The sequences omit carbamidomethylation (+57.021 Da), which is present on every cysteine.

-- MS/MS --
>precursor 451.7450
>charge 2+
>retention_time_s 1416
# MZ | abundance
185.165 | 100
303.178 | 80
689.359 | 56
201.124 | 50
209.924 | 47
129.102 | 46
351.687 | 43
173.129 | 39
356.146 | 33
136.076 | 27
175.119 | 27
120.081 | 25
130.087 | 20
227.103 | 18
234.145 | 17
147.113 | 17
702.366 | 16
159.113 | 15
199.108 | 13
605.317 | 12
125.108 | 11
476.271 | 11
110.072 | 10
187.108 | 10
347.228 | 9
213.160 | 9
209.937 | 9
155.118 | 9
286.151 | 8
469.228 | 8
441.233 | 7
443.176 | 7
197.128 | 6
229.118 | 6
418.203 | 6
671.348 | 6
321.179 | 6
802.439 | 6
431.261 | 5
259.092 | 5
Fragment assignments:
mz,ion
147.113,y(1) +K
234.145,y(2) +S
347.228,y(3) +I
476.271,y(4) +E
605.317,y(5) +E
702.366,y(6) +P
351.687,y(6)^2+
201.124,b(2) +LS
129.102,y(1)-H2O
130.087,y(1)-NH3
173.129,a(2)
356.146,int PEE
443.176,int SPEE
469.228,int PEEI
Proposed peptide: LSPEEISK, very high, 99%
Elemental formula: C39H67N9O15
Bond coverage: 6 of 7

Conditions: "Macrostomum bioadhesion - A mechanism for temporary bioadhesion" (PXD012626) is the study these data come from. The sample is from Macrostomum lignano. The sample: strain: DV1. Cleaved with trypsin. MS/MS on Q Exactive, fragmentation by HCD.